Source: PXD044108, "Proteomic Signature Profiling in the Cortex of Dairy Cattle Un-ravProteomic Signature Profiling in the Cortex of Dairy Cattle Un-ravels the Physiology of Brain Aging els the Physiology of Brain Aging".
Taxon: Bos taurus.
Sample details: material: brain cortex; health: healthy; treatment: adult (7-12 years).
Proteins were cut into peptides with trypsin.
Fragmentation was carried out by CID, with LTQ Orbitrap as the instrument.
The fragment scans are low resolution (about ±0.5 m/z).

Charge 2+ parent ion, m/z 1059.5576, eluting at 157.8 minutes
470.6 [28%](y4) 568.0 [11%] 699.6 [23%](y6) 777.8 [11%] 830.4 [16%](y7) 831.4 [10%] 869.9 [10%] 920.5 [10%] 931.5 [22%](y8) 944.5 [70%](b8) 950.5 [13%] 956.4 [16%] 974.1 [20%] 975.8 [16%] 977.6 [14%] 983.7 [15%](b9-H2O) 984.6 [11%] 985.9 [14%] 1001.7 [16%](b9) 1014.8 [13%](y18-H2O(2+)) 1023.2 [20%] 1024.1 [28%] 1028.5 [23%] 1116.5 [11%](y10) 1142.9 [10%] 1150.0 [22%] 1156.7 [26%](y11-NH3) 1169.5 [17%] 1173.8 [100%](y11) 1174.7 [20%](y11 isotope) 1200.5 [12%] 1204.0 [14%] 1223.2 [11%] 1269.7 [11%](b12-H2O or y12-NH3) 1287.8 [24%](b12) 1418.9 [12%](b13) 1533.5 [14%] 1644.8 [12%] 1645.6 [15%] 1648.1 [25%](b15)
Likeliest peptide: AIEIFEQIGANTMDNPLLK as its M+1 isotope - 0.90
Molecular formula: C94H153N23O30S; Calculated mass: 2116.0874 Da; Observed mass: 2117.101 Da (M+1 peak); Residues whose order the peaks leave open: A1-I8, A10-N11, D14-N15, P16-K19